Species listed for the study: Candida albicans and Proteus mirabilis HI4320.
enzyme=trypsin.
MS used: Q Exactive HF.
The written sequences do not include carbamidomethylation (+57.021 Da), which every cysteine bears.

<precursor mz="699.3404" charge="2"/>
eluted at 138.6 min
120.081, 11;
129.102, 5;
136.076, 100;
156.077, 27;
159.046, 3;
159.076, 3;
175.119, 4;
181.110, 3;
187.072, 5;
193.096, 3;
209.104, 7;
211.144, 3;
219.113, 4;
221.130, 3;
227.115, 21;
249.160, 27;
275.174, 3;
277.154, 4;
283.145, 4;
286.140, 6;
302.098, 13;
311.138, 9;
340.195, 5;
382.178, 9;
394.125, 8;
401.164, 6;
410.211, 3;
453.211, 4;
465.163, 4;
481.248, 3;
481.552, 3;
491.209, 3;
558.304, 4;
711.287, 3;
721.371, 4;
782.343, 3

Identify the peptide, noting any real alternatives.
LYDDAVYFAIAH
Match confidence: 99%

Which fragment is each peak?
156.077 -> y1 | 227.115 -> y2 | 340.195 -> y3 | 558.304 -> y5 | 721.371 -> y6 | 277.154 -> b2 | 209.104 -> y2-H2O | 249.160 -> a2 | 159.076 -> internal DA-CO | 187.072 -> internal DA | 219.113 -> internal FA | 283.145 -> internal YF-CO | 286.140 -> internal DAV | 302.098 -> internal DDA | 311.138 -> internal YF | 382.178 -> internal YFA | 394.125 -> internal YDD | 401.164 -> internal DDAV | 410.211 -> internal VYF | 465.163 -> internal YDDA | 481.248 -> internal AVYF | 120.081 -> immonium F | 136.076 -> immonium Y